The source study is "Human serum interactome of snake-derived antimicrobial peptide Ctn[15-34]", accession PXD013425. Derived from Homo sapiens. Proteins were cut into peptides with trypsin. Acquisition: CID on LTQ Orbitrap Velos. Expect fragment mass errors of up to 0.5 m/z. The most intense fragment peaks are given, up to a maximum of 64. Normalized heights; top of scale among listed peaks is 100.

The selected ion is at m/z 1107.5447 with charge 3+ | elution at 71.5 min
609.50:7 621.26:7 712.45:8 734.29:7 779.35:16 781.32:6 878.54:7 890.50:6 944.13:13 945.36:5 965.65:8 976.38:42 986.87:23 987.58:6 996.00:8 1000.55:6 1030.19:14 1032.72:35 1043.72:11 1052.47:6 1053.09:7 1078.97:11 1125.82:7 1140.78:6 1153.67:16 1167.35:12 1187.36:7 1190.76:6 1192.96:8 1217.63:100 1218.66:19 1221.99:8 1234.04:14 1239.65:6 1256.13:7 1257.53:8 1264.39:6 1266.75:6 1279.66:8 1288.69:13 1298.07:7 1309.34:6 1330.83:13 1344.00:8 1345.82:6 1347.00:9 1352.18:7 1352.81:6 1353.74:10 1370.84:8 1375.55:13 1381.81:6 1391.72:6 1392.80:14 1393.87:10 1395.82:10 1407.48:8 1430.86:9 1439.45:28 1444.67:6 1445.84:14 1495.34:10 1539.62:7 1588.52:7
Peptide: QDSLSSQNQLGVLPLSWDIPELVNM(ox)GQWK plus a sodium ion in place of a proton (+21.982 Da), site not determined, probability 40%
Peak identities: y6 779.35, y7 878.54, y10 1217.63, y10++ 609.50, y11 1330.83, y16++ 976.38, y17++ 1032.72, y20++ 1167.35, y23++ 1352.18, y24++ 1395.82, y25++ 1439.45, y27++ 1539.62, b12 1257.53, b13 1370.84, b18++ 996.00, b19++ 1052.47, b12-H2O 1239.65, b13-NH3 1353.74, b19-H2O++ 1043.72, y10 isotope 1218.66